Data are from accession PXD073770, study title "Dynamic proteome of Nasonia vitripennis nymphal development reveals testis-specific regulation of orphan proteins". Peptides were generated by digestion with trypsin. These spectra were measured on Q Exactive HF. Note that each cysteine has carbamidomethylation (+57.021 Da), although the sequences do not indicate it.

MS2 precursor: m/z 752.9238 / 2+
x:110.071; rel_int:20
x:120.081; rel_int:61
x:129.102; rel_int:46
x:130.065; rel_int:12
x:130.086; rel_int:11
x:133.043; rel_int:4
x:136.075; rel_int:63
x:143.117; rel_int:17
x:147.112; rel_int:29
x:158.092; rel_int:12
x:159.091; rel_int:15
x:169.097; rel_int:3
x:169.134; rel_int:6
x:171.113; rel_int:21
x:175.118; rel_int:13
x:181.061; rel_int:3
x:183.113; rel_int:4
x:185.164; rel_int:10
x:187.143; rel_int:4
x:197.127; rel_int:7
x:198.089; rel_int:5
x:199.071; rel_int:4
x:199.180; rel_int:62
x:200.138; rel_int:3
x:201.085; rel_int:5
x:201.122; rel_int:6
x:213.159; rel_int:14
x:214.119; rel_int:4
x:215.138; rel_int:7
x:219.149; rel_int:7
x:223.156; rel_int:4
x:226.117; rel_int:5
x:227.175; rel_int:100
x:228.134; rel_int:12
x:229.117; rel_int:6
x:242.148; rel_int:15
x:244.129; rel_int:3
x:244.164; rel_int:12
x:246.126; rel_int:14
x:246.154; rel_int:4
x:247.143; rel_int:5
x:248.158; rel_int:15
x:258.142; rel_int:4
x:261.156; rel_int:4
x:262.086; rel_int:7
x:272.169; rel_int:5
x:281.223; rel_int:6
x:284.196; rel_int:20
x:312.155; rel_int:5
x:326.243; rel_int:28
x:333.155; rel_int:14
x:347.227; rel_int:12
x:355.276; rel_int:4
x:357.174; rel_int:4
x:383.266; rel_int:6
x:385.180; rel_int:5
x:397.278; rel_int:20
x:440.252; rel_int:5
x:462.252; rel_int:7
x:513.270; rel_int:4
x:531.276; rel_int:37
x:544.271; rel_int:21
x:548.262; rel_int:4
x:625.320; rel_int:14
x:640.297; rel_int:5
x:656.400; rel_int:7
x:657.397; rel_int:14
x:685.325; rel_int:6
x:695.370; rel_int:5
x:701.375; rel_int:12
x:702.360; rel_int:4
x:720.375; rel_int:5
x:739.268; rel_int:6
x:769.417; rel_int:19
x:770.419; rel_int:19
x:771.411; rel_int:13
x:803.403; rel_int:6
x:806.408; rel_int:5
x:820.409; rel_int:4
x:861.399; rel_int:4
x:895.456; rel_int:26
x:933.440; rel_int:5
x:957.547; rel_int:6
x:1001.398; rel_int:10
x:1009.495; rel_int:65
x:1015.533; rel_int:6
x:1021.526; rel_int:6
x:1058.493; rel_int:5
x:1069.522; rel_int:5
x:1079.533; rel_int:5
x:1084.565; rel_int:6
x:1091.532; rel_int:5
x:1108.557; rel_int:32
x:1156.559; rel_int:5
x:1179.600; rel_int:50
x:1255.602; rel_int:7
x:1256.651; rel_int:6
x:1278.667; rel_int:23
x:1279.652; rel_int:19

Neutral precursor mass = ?
1503.833 Da. Working: subtract the proton mass 1.00728 from the m/z, then multiply by 2.

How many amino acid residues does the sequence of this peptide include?
Residue count: 14.

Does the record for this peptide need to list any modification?
No, none.

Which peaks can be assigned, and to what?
{"y1 +K": 147.112, "y2 +T": 248.158, "y3 +V": 347.227, "y4 +D": 462.252, "y5 +Y": 625.320, "y8 +GNV": 895.456, "y9 +N": 1009.495, "y10 +V": 1108.557, "y11 +A": 1179.600, "y12 +V": 1278.667, "b2 +IL": 227.175, "b3 +V": 326.243, "b4 +A": 397.278, "y1-H2O": 129.102, "y1-NH3": 130.086, "y7-H2O": 820.409, "y10-NH3": 1091.532, "a2": 199.180, "int(VA-CO)": 143.117, "int(VA)": 171.113, "int(VT-H2O)": 183.113, "int(LV-CO)": 185.164, "int(VT)": 201.122, "int(LV)": 213.159, "int(VN)": 214.119, "int(LVA)": 284.196, "int(LVAV)": 383.266, "int(VNGN)": 385.180, "immonium Y": 136.075}

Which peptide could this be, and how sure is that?
1. ILVAVNGNVYDVTK (near certain)

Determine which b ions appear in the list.
b2, b3 and b4.

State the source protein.
Cytochrome b5 heme-binding domain-containing protein (A0A7M7Q521), residues 87 to 100.

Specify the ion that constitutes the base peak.
The identity of the m/z 227.175 peak is b2: the first 2 residues (IL), charge 1+.